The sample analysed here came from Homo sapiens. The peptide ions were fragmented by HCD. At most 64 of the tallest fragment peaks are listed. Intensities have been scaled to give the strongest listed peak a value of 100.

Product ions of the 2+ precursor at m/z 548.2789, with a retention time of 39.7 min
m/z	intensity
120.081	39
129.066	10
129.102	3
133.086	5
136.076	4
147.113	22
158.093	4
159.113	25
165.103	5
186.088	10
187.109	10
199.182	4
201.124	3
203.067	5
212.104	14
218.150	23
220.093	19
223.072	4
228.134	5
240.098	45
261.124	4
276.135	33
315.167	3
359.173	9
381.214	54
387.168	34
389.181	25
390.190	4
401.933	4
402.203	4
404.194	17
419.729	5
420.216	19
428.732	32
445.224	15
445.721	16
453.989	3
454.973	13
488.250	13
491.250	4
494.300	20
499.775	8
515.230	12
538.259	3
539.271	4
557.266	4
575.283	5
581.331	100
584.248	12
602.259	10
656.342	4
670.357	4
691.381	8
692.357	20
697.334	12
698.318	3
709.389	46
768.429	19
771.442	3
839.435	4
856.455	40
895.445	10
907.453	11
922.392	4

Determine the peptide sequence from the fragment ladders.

The precursor at m/z 548.2789 with charge 2+ has a neutral mass of 1094.543 Da.

The y series is read from the C-terminus and starts from water plus a proton (19.018):
y1 147.113: +128.095 = K
y2 218.150: +71.037 = A
y3 381.214: +163.064 = Y
y4 494.300: +113.086 = L/I
y5 581.331: +87.031 = S
y6 709.389: +128.058 = Q
y7 856.455: +147.066 = F
From the final y ion to the full peptide (MH+): 239.10 = a gap, not read here

For the b series, read from the N-terminus and start from a proton (1.007):
b(n) 240.098: +239.091 = a gap, not read here
b(n) 387.168: +147.070 = F
b(n) 515.230: +128.062 = Q
b(n) 602.259: +87.029 = S

Putting the steps together: {239.091}FQSLYAK. This is not a full sequence. L stands for leucine or isoleucine, which have the same mass.

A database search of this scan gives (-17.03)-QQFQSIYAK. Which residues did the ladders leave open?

The gap of 239.091 is (-17.03)-QQ, calculated 239.091.
Calculated mass 1094.540 Da; observed 1094.543 Da.

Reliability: secure
Matched peaks:
mz,ion
147.113,y1
218.150,y2
381.214,y3
494.300,y4
581.331,y5
709.389,y6
856.455,y7
428.732,y7^2+
240.098,b2
387.168,b3
515.230,b4
602.259,b5
129.102,y1-H2O
201.124,y2-NH3
691.381,y6-H2O
692.357,y6-NH3
839.435,y7-NH3
419.729,y7-H2O^2+
420.216,y7-NH3^2+
223.072,b2-NH3
584.248,b5-H2O
697.334,b6-H2O
698.318,b6-NH3
212.104,a2
359.173,a3
539.271,prec-H2O^2+
276.135,internal-QF
404.194,internal-QFQ
120.081,imm. F
136.076,imm. Y